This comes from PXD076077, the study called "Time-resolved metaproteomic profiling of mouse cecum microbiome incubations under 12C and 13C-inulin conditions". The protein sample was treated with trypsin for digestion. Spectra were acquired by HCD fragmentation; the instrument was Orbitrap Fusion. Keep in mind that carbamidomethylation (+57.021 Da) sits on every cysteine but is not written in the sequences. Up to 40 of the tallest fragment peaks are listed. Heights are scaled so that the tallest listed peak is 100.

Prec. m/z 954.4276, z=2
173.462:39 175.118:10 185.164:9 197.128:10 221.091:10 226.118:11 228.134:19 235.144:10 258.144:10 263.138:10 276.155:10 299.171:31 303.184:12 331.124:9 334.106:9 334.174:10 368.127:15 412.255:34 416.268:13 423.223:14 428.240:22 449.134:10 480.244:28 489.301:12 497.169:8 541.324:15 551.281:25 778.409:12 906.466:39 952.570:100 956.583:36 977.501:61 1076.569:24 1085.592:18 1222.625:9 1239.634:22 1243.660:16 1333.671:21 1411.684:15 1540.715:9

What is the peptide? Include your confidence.
YGM[+15.9949]EGDYVAGANIAGFEK - confident, 99%

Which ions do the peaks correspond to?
{"b2+": 221.091, "int. VAG": 228.134, "y2-H2O+": 258.144, "y2+": 276.155, "int. ANI": 299.171, "int. GM[+15.9949]E": 334.106, "int. YVA": 334.174, "b3+": 368.127, "y3+": 423.223, "int. M[+15.9949]EGD": 449.134, "y4+": 480.244, "b4+": 497.169, "y5+": 551.281, "y7+": 778.409, "y9+": 906.466, "y10+": 977.501, "y11+": 1076.569, "y12+": 1239.634, "y14+": 1411.684, "y15+": 1540.715}

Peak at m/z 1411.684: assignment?
That's y14+ at m/z 1411.684, in other words the last 14 residues (GDYVAGANIAGFEK), charge 1+.

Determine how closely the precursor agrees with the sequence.
m/z calculated: 954.4276. Resulting error: 0.0 ppm.

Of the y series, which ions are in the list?
y2, y3, y4, y5, y7, y9, y10, y11, y12, y14 and y15.